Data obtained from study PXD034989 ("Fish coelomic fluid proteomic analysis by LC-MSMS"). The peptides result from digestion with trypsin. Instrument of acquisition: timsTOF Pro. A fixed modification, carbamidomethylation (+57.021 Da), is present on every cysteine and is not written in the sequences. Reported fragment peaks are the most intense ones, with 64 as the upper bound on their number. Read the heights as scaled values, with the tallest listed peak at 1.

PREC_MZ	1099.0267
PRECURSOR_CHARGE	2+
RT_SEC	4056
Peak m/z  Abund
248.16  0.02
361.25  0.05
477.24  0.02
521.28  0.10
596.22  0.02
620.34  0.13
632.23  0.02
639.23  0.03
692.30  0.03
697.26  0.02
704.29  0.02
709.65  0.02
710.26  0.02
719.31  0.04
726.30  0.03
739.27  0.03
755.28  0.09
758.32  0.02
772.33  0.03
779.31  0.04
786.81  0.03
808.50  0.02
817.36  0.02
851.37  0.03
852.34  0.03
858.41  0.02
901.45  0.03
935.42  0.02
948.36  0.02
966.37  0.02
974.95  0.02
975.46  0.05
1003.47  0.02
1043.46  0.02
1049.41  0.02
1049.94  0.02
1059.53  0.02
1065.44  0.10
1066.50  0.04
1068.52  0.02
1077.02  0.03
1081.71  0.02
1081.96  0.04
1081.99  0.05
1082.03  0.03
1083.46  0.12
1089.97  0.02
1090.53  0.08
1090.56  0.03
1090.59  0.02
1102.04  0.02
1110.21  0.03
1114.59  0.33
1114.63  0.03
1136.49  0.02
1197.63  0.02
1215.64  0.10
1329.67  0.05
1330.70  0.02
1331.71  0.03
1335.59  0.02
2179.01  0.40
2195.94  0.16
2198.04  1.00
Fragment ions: y2 +TK = 248.16, y3 +L = 361.25, y4 +C = 521.28, y5 +V = 620.34, y10 = 1114.59, y11 +T = 1215.64, y12 +N = 1329.67, y16^2 = 901.45, y17^2 +M(ox) = 974.95, b6 = 755.28, b9 +LNT = 1083.46, y11-H2O = 1197.63, b9-H2O = 1065.44, parent-NH3^2 = 1090.53
ID: FTM(ox)MNNLNTPPNSVVCLTK
Probability correct: 65%
Runners-up: FTMM(ox)NNLNTPPNSVVCLTK (confidence 35%)